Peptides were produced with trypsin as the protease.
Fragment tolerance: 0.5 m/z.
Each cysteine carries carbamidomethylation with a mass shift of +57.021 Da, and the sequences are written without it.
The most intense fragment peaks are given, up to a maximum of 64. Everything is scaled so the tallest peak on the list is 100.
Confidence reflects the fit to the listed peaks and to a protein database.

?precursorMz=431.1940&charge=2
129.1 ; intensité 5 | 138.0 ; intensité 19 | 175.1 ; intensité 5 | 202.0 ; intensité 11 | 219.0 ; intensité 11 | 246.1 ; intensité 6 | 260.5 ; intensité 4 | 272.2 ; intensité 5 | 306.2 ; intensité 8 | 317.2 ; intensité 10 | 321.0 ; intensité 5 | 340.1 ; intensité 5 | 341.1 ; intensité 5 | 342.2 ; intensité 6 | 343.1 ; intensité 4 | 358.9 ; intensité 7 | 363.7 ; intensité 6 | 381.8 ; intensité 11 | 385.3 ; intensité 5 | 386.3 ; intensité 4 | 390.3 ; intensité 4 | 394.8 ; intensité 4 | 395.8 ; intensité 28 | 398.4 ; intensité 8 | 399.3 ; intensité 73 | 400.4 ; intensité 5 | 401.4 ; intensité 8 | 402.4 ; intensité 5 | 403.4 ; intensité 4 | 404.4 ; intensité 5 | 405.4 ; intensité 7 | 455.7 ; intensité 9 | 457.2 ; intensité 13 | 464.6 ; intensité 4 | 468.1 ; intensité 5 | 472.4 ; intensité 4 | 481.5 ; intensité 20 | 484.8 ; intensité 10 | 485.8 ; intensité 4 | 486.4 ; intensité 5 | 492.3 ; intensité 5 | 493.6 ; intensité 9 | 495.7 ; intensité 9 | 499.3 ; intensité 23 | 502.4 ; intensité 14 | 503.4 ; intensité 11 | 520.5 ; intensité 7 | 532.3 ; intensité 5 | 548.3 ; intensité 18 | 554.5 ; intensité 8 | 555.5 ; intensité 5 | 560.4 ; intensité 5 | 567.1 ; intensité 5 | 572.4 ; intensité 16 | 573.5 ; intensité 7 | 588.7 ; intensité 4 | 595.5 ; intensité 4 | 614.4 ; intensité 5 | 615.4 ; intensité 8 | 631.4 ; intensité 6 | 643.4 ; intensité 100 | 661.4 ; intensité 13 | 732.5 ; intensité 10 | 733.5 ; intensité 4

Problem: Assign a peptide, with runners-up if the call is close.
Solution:
- AM[+15.9949]ADYFK 0.95

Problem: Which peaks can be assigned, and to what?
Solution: [(129.1, "y1-H2O"), (219.0, "b2"), (272.2, "b3-H2O"), (395.8, "y6++"), (457.2, "y3"), (572.4, "y4"), (573.5, "y4 isotope"), (643.4, "y5")]

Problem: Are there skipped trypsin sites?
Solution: Count: 0.

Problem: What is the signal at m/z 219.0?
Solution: m/z 219.0: b2, the first 2 residues (AM), charge 1+.

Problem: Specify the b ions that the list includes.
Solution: b2.